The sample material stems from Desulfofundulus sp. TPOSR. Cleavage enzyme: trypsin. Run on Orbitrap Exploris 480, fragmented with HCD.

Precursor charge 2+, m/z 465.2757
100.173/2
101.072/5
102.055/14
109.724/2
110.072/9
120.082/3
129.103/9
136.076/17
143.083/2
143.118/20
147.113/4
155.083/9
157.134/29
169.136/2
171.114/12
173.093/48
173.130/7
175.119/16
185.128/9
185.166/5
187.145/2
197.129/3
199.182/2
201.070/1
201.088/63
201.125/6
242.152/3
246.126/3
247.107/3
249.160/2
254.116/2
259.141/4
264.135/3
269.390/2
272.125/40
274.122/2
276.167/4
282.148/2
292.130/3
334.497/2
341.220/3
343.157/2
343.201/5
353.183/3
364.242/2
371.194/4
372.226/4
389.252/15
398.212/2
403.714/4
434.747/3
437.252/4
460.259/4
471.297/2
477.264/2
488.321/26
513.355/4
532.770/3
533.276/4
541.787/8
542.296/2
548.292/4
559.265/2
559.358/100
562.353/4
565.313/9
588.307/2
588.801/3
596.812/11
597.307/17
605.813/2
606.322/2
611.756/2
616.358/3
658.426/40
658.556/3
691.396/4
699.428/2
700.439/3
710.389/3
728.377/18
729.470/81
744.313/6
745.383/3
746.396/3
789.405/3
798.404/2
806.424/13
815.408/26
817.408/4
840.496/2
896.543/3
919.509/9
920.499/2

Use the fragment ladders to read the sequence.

At charge 2+, a precursor m/z of 465.2757 gives a neutral mass of 928.537 Da.

y ladder, read from the C-terminal end, beginning with water plus a proton (19.018):
y1 175.119: +156.101 = R
y2 276.167: +101.048 = T
y3 389.252: +113.085 = L/I
y4 488.321: +99.069 = V
y5 559.358: +71.037 = A
y6 658.426: +99.068 = V
y7 729.470: +71.044 = A
Last y -> MH+ (whole peptide): 200.07 = tentatively A + E, or C + P, order unknown

The b series is read from the N-terminus and starts from a proton (1.007):
b2 201.088: +200.081 = tentatively A + E, or C + P, order unknown
b3 272.125: +71.037 = A
b4 371.194: +99.069 = V

These steps get as far as <200.081>AVAVLTR, leaving the gaps open. Any L could be I.

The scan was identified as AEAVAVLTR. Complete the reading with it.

- AE: calculated 200.080, observed 200.081
Its calculated mass is 928.534 Da, and the precursor gives 928.537.

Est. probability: 99%
Annotation:
102.055	Imm-E
143.118	internal-AV-CO
171.114	internal-AV
173.093	a2
175.119	y1
201.088	b2
242.152	internal-AVA
254.116	b3-H2O
259.141	y2-NH3
272.125	b3
276.167	y2
341.220	internal-AVAV
343.201	a4
353.183	b4-H2O
371.194	b4
372.226	y3-NH3
389.252	y3
471.297	y4-NH3
488.321	y4
559.358	y5
658.426	y6
729.470	y7
840.496	y8-H2O